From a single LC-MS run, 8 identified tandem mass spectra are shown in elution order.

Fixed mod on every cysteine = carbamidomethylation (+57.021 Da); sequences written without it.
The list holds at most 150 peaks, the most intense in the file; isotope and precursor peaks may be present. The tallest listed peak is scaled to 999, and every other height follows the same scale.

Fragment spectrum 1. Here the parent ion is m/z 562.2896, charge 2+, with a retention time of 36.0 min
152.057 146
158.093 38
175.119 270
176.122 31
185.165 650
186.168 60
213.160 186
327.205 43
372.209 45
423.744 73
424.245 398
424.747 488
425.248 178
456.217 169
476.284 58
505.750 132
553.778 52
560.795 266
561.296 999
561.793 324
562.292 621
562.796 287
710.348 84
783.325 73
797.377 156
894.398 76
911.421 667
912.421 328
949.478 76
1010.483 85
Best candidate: LVDQDSRYK
Match probability: 90%
Other possibilities: none in contention
Bonds covered: 2 of 8
Explained peaks: 911.421 y7; 185.165 a2; 562.292 p++; 912.421 y7 13C; 562.796 p++ 13C; 213.160 b2; 456.217 y7++; 797.377 b7-NH3; 505.750 y8++; 1010.483 y8; 894.398 y7-NH3; 186.168 a2 13C; 553.778 p-NH3++

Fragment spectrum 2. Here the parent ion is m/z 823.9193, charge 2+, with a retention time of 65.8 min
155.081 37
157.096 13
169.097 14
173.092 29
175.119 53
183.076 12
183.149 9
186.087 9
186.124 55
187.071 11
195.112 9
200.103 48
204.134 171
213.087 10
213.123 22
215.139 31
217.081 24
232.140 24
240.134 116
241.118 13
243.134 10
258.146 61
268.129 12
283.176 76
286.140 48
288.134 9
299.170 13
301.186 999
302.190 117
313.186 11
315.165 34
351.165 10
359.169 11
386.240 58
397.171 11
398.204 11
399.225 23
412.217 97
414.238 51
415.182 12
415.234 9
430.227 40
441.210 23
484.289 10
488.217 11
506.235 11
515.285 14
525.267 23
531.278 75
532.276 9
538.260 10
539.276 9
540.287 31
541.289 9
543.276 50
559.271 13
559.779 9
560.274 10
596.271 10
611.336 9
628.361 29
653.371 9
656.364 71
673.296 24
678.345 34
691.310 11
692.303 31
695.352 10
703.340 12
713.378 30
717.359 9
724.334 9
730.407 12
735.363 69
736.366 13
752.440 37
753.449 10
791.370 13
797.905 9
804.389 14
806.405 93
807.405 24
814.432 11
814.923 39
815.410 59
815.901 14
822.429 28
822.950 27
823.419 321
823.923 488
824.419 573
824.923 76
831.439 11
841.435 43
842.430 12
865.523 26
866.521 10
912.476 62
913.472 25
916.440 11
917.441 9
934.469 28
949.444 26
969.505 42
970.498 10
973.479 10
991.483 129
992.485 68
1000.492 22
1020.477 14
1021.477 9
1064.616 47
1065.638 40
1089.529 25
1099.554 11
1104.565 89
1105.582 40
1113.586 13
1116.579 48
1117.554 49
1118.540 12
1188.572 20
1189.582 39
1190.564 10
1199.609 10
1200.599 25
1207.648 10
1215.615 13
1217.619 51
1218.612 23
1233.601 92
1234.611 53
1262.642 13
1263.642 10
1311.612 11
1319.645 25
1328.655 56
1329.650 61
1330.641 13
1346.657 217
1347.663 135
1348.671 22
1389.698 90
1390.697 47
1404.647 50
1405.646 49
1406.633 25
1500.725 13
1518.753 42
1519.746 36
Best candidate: KEGVELGQAGFTEPGK
Match probability: 99%
Other possibilities: none in contention
Bonds covered: 15 of 15
Explained peaks: 301.186 y3; 824.419 p++ 13C; 823.923 p++; 1346.657 b13; 204.134 y2; 1347.663 b13 13C; 991.483 y10; 302.190 y3 13C; 240.134 b2-H2O; 412.217 y4-H2O; 806.405 y8; 1233.601 y12; 1389.698 y14; 1104.565 y11; 283.176 y3-H2O; 824.923 p++ 13C2; 531.278 y5; 656.364 b6; 735.363 y7; 992.485 y10 13C; 912.476 b9; 1329.650 b13-NH3; 258.146 b2; 815.410 p-NH3++; 386.240 a4; 1328.655 b13-H2O; 186.124 y2-H2O; 1234.611 y12 13C; 1217.619 b12; 414.238 b4; 543.276 b5; 200.103 int. QA; 1116.579 b11; 286.140 int. EGV; 1390.697 y14 13C; 841.435 b8; 1518.753 y15; 969.505 b10; 430.227 y4; 814.923 p-H2O++; 155.081 int. PG; 1519.746 y15 13C; 315.165 b3; 678.345 y6; 215.139 int. EL-CO; 713.378 b7; 628.361 a6; 934.469 y9; 913.472 b9 13C; 1200.599 b12-NH3; 807.405 y8 13C; 525.267 b5-H2O; 399.225 int. GVEL; 1218.612 b12 13C; 1348.671 b13 13C2; 515.285 a5; 1215.615 y12-H2O; 736.366 y7 13C; 299.170 int. LGQ; 157.096 int. GV; 241.118 b2-NH3; 1500.725 b15; 415.182 int. EGVE; 268.129 int. EGV-H2O; 916.440 y9-H2O; 187.071 int. EG; 1099.554 b11-NH3; 1199.609 b12-H2O; 973.479 y10-H2O; 695.352 y14++; 243.134 int. EL; 186.087 int. GQ; 917.441 y9-H2O 13C; 717.359 y7-H2O

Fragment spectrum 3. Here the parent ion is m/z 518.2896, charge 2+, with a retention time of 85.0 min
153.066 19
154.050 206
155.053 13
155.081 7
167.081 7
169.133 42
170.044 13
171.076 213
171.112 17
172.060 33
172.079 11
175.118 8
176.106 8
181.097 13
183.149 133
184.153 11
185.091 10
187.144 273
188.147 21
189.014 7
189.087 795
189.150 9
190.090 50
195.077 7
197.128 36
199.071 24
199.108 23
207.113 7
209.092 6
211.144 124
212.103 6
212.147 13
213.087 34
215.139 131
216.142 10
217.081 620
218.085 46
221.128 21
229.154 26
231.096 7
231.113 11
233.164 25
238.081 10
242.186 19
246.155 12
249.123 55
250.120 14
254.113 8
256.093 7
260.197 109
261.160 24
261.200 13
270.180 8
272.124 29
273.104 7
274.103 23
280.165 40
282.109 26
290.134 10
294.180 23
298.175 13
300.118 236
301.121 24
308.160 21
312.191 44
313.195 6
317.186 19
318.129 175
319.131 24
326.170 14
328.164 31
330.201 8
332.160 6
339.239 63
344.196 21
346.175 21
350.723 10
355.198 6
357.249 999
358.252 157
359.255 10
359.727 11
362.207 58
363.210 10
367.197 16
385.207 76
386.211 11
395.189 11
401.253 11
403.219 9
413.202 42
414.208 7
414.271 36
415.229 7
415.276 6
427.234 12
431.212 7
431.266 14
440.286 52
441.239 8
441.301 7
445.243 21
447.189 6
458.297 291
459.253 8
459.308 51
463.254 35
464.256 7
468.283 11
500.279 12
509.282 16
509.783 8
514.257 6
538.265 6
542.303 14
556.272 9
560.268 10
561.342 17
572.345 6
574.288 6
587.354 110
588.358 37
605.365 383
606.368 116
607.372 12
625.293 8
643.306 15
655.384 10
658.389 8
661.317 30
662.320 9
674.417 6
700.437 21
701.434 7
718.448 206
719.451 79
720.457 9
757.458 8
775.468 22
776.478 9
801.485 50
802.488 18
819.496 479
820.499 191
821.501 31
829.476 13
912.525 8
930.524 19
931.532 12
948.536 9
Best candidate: SETLFTPLK
Match probability: 99%
Other possibilities: none in contention
Bonds covered: 7 of 8
Explained peaks: 357.249 y3; 189.087 a2; 217.081 b2; 819.496 y7; 605.365 y5; 458.297 y4; 187.144 int. TL-CO; 300.118 b3-H2O; 718.448 y6; 820.499 y7 13C; 318.129 b3; 358.252 y3 13C; 183.149 int. PL-CO; 215.139 int. TL; 211.144 int. PL; 606.368 y5 13C; 587.354 y5-H2O; 260.197 y2; 719.451 y6 13C; 339.239 y3-H2O; 362.207 int. TLF; 249.123 int. FT; 440.286 y4-H2O; 190.090 a2 13C; 801.485 y7-H2O; 218.085 b2 13C; 312.191 int. TPL; 413.202 b4-H2O; 588.358 y5-H2O 13C; 197.128 int. TL-H2O; 463.254 int. TLFT; 213.087 int. ET-H2O; 821.501 y7 13C2; 328.164 int. FTP-H2O; 661.317 b6-H2O; 233.164 int. LF-CO; 199.071 b2-H2O; 301.121 b3-H2O 13C; 261.160 int. LF; 319.131 b3 13C; 294.180 y5-H2O++; 199.108 int. TP; 188.147 int. TL-CO 13C; 700.437 y6-H2O; 346.175 int. FTP; 344.196 int. TLF-H2O; 221.128 int. FT-CO; 242.186 y2-H2O; 930.524 y8-H2O; 802.488 y7-H2O 13C; 171.112 int. TP-CO; 509.282 p-H2O++; 181.097 int. TP-H2O; 212.147 int. PL 13C; 261.200 y2 13C; 931.532 y8-H2O 13C; 607.372 y5 13C2; 184.153 int. PL-CO 13C; 231.113 int. FT-H2O; 359.727 y6++; 359.255 y3 13C2; 216.142 int. TL 13C; 290.134 a3; 350.723 y6-H2O++; 363.210 int. TLF 13C; 560.268 b5-H2O; 948.536 y8; 403.219 a4; 720.457 y6 13C2; 662.320 b6-H2O 13C; 509.783 p-H2O++ 13C; 231.096 int. ET; 464.256 int. TLFT 13C; 414.208 b4-H2O 13C; 431.212 b4; 313.195 int. TPL 13C

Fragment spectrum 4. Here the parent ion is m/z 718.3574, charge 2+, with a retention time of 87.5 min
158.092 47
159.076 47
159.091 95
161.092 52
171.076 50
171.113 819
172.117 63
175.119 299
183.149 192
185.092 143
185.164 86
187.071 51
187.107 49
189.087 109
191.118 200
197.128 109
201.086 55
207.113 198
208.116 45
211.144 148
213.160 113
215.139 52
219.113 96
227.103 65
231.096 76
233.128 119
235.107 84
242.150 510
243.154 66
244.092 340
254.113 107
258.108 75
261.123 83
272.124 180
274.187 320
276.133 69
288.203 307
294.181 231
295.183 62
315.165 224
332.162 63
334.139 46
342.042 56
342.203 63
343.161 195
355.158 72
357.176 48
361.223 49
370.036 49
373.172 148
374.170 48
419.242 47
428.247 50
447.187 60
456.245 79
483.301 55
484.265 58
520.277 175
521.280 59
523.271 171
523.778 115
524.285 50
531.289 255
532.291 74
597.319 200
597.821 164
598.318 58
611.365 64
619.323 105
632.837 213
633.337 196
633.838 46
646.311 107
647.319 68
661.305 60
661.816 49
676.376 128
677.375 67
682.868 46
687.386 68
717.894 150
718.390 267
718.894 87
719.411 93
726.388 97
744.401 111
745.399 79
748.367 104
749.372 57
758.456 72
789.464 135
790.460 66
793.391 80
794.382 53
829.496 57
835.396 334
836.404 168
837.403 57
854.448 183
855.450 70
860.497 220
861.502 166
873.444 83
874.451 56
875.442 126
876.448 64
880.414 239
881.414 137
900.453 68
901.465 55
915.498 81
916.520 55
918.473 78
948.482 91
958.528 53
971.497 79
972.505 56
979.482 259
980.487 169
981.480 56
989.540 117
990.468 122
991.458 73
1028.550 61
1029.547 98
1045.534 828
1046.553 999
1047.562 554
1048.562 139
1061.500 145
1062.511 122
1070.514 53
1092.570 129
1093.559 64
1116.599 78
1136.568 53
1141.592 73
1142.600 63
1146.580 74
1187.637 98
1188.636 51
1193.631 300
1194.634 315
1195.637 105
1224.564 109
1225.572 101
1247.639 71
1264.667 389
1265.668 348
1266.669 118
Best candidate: TSTTPLSEAEMLR
Match probability: 99%
Other possibilities: none in contention
Bonds covered: 10 of 12
Explained peaks: 1045.534 y9; 835.396 y7; 288.203 y2; 175.119 y1; 272.124 b3-H2O; 523.271 y9++; 836.404 y7 13C; 373.172 b4-H2O; 189.087 b2; 619.323 y5; 748.367 y6; 948.482 y8; 1146.580 y10; 1247.639 y11; 749.372 y6 13C; 837.403 y7 13C2; 161.092 a2; 171.076 b2-H2O; 158.092 y1-NH3; 419.242 y3
Probable second peptide in the scan: AVAFGEALRPEFK (2+), giving 171.113 b2; 242.150 b3; 294.181 y2; 520.277 y4; 676.376 y5; 789.464 y6; 860.497 y7; 915.498 b9; 989.540 y8; 1141.592 b11; 1193.631 y10; 1264.667 y11

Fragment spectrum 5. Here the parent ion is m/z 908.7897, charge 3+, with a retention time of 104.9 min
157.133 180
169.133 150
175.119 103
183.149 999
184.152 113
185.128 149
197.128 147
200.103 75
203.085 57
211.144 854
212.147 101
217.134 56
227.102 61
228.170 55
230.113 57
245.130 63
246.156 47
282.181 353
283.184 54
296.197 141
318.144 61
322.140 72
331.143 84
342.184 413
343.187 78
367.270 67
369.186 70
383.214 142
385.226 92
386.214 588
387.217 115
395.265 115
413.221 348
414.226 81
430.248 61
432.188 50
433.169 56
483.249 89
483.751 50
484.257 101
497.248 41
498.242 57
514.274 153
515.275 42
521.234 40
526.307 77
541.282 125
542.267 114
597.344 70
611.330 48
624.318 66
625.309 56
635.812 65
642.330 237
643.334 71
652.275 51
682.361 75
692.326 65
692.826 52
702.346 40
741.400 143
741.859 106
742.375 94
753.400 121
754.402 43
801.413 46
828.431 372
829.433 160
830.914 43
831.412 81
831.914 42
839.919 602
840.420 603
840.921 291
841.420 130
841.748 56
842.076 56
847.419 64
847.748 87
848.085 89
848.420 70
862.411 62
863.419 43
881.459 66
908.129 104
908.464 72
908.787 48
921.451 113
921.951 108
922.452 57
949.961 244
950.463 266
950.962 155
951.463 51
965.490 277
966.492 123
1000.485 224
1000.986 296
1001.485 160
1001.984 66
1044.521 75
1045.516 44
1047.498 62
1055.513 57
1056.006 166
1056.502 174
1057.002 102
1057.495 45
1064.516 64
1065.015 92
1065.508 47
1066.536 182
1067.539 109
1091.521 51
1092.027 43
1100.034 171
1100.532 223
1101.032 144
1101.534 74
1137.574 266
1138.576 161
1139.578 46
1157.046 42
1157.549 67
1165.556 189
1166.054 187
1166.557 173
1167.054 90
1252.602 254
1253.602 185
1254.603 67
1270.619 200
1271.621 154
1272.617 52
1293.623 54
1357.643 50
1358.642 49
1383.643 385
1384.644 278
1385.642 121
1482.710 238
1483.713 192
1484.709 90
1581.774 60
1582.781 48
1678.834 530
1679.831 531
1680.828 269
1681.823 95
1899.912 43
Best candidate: ALPIMAQTGYPVVMDATHSVQQPGGR
Match probability: 99%
Other possibilities: none in contention
Bonds covered: 22 of 25
Explained peaks: 183.149 int. LP-CO; 211.144 int. LP; 840.420 y16++ 13C; 839.919 y16++; 386.214 y4; 1679.831 y16 13C; 1678.834 y16; 342.184 int. PIM; 1383.643 y13; 828.431 y8; 282.181 b3; 413.221 int. PIMA; 1000.986 y19++ 13C; 840.921 y16++ 13C2; 1384.644 y13 13C; 965.490 y9; 1680.828 y16 13C2; 950.463 y18++ 13C; 1137.574 y11; 1252.602 y12; 949.961 y18++; 1482.710 y14; 642.330 y6; 1000.485 y19++; 1100.532 y21++ 13C; 1270.619 y24++; 1483.713 y14 13C; 1165.556 y22++; 1166.054 y22++ 13C; 1253.602 y12 13C; 1066.536 y10; 157.133 a2; 1056.502 y20-NH3++ 13C; 1166.557 y22++ 13C2; 1100.034 y21++; 1056.006 y20-NH3++; 1138.576 y11 13C; 1001.485 y19++ 13C2; 829.433 y8 13C; 950.962 y18++ 13C2; 514.274 y5; 169.133 int. PV-CO; 185.128 b2; 197.128 int. PV; 1101.032 y21++ 13C2; 741.400 y7; 296.197 int. PVV; 841.420 y16++ 13C3; 541.282 int. PIMAQ; 966.492 y9 13C; 1385.642 y13 13C2; 387.217 y4 13C; 395.265 b4; 542.267 int. PVVMD; 184.152 int. LP-CO 13C; 921.451 y17++; 1067.539 y10 13C; 921.951 y17++ 13C; 741.859 y14++; 175.119 y1; 1057.002 y20-NH3++ 13C2; 212.147 int. LP 13C; 1681.823 y16 13C3; 1065.015 y20++ 13C; 1484.709 y14 13C2; 1167.054 y22++ 13C3; 848.085 y24+++ 13C2; 483.249 y9++; 847.748 y24+++ 13C; 331.143 int. MAQ; 831.412 y16-NH3++; 414.226 int. PIMA 13C; 343.187 int. PIM 13C; 526.307 b5; 200.103 int. AQ; 1101.534 y21++ 13C3; 322.140 int. TGY; 643.334 y6 13C; 848.420 y24+++ 13C3; 369.186 y4-NH3; 597.344 b6; 1254.603 y12 13C2; 367.270 a4; 1001.984 y19++ 13C3; 692.326 y13++; 847.419 y24+++; 1064.516 y20++; 318.144 int. GYP; 1581.774 y15; 203.085 int. MA; 1055.513 y20-H2O++; 922.452 y17++ 13C2; 230.113 int. QT; 625.309 y6-NH3; 283.184 b3 13C; 692.826 y13++ 13C; 1091.521 y21-NH3++; 951.463 y18++ 13C3; 432.188 int. MAQT; 483.751 y9++ 13C; 1582.781 y15 13C; 908.787 p+++; 1065.508 y20++ 13C2; 1139.578 y11 13C2; 1057.495 y20-NH3++ 13C3; 830.914 y16-H2O++; 1092.027 y21-NH3++ 13C; 515.275 y5 13C; 831.914 y16-NH3++ 13C; 497.248 y5-NH3
Probable second peptide in the scan: FPSVEAAVECYNSPEYQAALDHAR (3+), giving 245.130 b2; 246.156 y2; 383.214 y3; 498.242 y4; 611.330 y5; 682.361 y6; 702.346 b7; 753.400 y7; 801.413 b8; 881.459 y8; 1044.521 y9; 1357.643 y12

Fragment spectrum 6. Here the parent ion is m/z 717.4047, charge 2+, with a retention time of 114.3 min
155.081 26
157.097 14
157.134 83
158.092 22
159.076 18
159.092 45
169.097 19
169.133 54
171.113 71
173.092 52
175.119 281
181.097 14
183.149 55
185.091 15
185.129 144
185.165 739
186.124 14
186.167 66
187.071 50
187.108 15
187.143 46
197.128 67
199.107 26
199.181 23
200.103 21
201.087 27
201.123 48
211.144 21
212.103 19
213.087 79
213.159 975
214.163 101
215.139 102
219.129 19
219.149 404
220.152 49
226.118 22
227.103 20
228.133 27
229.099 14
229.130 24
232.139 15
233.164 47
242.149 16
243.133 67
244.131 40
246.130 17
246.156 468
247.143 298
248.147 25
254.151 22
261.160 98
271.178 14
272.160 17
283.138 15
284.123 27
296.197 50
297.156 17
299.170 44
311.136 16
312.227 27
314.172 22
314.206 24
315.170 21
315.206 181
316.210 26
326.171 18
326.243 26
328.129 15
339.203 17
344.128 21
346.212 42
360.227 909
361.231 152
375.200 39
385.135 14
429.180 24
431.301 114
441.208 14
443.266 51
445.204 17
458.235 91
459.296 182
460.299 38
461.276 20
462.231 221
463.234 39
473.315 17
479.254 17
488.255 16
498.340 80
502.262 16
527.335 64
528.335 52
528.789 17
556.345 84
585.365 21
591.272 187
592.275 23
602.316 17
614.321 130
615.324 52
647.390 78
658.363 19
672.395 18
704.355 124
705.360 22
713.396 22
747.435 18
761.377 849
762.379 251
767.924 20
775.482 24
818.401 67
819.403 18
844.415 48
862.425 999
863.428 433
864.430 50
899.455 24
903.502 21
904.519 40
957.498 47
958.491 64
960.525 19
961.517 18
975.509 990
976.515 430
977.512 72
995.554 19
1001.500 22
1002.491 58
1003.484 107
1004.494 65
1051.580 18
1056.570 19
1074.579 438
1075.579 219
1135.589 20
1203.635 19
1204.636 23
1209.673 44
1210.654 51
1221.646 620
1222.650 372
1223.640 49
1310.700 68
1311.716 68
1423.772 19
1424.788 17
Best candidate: VIFVLTGLESEAR
Match probability: 99%
Other possibilities: none in contention
Bonds covered: 11 of 12
Explained peaks: 862.425 y8; 975.509 y9; 213.159 b2; 360.227 b3; 761.377 y7; 185.165 a2; 1221.646 y11; 246.156 y2; 1074.579 y10; 863.428 y8 13C; 976.515 y9 13C; 219.149 int. FV-CO; 1222.650 y11 13C; 247.143 int. FV; 175.119 y1; 762.379 y7 13C; 462.231 y4; 1075.579 y10 13C; 591.272 y5; 459.296 b4; 361.231 b3 13C; 704.355 y6; 431.301 a4; 215.139 int. LT; 214.163 b2 13C; 261.160 int. IF; 977.512 y9 13C2; 171.113 int. GL; 197.128 int. LT-H2O; 243.133 int. LE; 186.167 a2 13C; 958.491 y9-NH3; 173.092 int. EA-CO; 296.197 int. VLT-H2O; 864.430 y8 13C2; 220.152 int. FV-CO 13C; 844.415 y8-H2O; 233.164 int. IF-CO; 957.498 y9-H2O; 187.143 int. LT-CO; 375.200 y3; 463.234 y4 13C; 460.299 b4 13C; 201.087 int. EA; 248.147 int. FV 13C; 314.206 int. VLT; 229.130 y2-NH3; 1204.636 y11-H2O 13C; 592.275 y5 13C; 705.360 y6 13C; 158.092 y1-NH3; 254.151 int. LTG-H2O; 461.276 int. FVLT; 1056.570 y10-H2O; 1203.635 y11-H2O; 159.076 int. TG; 479.254 y9-H2O++; 272.160 int. LTG; 445.204 y4-NH3; 528.789 y10-H2O++; 473.315 int. IFVL; 602.316 y11-H2O++; 488.255 y9++

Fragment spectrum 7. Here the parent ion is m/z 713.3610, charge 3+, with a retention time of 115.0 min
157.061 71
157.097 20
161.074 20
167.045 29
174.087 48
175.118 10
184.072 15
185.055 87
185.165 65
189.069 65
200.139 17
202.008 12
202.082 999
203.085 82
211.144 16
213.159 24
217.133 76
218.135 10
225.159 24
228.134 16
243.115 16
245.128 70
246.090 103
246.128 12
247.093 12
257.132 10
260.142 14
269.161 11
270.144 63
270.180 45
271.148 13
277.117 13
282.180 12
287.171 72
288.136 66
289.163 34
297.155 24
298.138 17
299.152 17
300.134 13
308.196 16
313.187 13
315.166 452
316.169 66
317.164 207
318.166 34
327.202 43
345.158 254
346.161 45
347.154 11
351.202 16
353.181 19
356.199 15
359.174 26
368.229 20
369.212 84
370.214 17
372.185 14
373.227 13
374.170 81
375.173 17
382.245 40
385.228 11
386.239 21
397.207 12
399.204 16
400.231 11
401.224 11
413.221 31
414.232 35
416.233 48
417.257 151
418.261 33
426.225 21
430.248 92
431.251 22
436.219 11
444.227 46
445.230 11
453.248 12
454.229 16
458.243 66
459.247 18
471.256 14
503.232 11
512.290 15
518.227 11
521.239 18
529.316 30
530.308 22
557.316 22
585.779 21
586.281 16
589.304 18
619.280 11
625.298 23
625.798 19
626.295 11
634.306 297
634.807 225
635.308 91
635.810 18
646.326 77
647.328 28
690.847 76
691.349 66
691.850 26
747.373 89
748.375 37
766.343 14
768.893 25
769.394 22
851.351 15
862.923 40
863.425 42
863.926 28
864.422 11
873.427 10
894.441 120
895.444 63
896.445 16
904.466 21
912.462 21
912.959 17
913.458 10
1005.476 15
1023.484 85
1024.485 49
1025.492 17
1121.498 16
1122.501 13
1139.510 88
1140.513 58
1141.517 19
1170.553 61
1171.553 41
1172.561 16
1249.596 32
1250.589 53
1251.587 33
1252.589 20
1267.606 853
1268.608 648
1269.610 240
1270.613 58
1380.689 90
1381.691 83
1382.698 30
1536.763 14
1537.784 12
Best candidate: SNLVGMGVIPFEFTGGDNRK
Match probability: 99%
Other possibilities: none in contention
Bonds covered: 14 of 19
Explained peaks: 202.082 b2; 1267.606 y11; 1268.608 y11 13C; 315.166 b3; 634.306 y11++; 345.158 int. VGMG; 1269.610 y11 13C2; 634.807 y11++ 13C; 417.257 y3; 894.441 y8; 246.090 int. GMG; 635.308 y11++ 13C2; 1380.689 y12; 747.373 y7; 185.055 b2-NH3; 1023.484 y9; 1381.691 y12 13C; 203.085 b2 13C; 374.170 int. PFE; 646.326 y6; 217.133 int. PF-CO; 690.847 y12++; 287.171 a3; 245.128 int. PF; 316.169 b3 13C; 288.136 int. VGM; 691.349 y12++ 13C; 185.165 int. LV-CO; 189.069 int. GM; 895.444 y8 13C; 1170.553 y10; 1270.613 y11 13C3; 1250.589 y11-NH3; 1024.485 y9 13C; 174.087 a2; 270.180 int. LVG; 346.161 int. VGMG 13C; 327.202 int. NLV; 863.425 y16++ 13C; 1171.553 y10 13C; 862.923 y16++; 748.375 y7 13C; 414.232 b4; 1251.587 y11-NH3 13C; 418.261 y3 13C; 1249.596 y11-H2O; 1382.698 y12 13C2; 863.926 y16++ 13C2; 647.328 y6 13C; 691.850 y12++ 13C2; 768.893 y14++; 297.155 b3-H2O; 213.159 int. LV; 625.298 y11-H2O++; 769.394 y14++ 13C; 585.779 y10++; 912.462 y17++; 386.239 a4; 161.074 int. GM-CO; 1252.589 y11-NH3 13C2; 157.097 int. VG; 625.798 y11-H2O++ 13C; 521.239 int. PFEF; 589.304 y5; 635.810 y11++ 13C3; 912.959 y17++ 13C; 1025.492 y9 13C2; 375.173 int. PFE 13C; 200.139 int. NL-CO; 298.138 b3-NH3; 1172.561 y10 13C2; 228.134 int. NL; 586.281 y10++ 13C; 896.445 y8 13C2; 454.229 b5-NH3; 211.144 int. IP; 1005.476 y9-H2O; 184.072 b2-H2O; 471.256 b5; 277.117 int. FE; 247.093 int. GMG 13C; 453.248 b5-H2O; 397.207 b4-NH3; 864.422 y16++ 13C3; 400.231 y3-NH3; 401.224 int. LVGM; 626.295 y11-H2O++ 13C2; 913.458 y17++ 13C2; 218.135 int. PF-CO 13C

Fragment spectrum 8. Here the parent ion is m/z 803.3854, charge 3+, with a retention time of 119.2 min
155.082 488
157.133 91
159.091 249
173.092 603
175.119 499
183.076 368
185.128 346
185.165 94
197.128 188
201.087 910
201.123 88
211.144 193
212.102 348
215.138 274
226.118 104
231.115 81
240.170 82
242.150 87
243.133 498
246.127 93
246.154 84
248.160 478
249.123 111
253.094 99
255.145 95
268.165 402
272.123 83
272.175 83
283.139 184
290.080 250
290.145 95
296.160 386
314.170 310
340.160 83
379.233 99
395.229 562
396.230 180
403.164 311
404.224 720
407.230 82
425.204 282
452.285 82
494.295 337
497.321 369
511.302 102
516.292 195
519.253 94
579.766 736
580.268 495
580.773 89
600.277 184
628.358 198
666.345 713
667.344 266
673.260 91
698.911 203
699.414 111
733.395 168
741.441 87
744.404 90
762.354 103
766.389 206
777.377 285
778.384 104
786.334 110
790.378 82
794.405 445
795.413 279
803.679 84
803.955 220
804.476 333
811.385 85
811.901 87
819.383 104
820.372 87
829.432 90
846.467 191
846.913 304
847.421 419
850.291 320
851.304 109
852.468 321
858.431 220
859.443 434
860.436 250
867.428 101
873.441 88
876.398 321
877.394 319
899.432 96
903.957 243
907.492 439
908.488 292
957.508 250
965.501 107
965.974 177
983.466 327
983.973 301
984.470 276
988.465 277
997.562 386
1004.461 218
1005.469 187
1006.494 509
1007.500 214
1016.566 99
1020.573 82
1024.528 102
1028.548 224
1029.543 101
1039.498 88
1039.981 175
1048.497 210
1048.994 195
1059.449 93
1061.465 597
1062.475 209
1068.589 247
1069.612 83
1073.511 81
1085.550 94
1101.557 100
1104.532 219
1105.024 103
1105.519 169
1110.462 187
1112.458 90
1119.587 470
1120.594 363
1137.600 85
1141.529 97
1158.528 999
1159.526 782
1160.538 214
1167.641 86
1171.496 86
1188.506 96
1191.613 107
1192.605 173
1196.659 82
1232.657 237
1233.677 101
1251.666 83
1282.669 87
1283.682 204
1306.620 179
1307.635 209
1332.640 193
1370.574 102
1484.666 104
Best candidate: EALECLASDHDFLLQGDVFTK
Match probability: 99%
Other possibilities: none in contention
Bonds covered: 14 of 20
Explained peaks: 201.087 b2; 666.345 y6; 173.092 a2; 395.229 y3; 248.160 y2; 794.405 y7; 907.492 y8; 847.421 y15++ 13C; 296.160 b3-H2O; 183.076 b2-H2O; 494.295 y4; 983.466 y17++; 403.164 int. LEC; 314.170 b3; 846.913 y15++; 983.973 y17++ 13C; 908.488 y8 13C; 777.377 y7-NH3; 425.204 b4-H2O; 795.413 y7 13C; 984.470 y17++ 13C2; 667.344 y6 13C; 1104.532 y19++; 396.230 y3 13C; 1105.519 y19++ 13C2; 778.384 y7-NH3 13C; 1105.024 y19++ 13C; 1370.574 b12-H2O; 1282.669 y11; 1167.641 y10; 811.385 y14++; 272.123 int. GDV; 1020.573 y9

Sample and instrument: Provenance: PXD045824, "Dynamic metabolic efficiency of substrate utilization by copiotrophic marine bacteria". The study's record names Alteromonas macleodii and Ruegeria pomeroyi DSS-3. Two copiotrophic marine bacteria, Ruegeria pomeroyi DSS-3 and Alteromonas macleodii MIT1002, were grown in batch culture on glucose, acetate, or both at equal carbon equivalents. Growth, uptake, respiration and gene and protein expression were followed through the growth cycle to understand determinants of bacterial growth and carbon use efficiency. Proteomes of biological triplicates were measured by label-free LC-MS/MS. Experimental condition: strain: DSS-3; material: cells; medium: acetate. The digesting enzyme was trypsin. Mass spectrometer used: Orbitrap Fusion.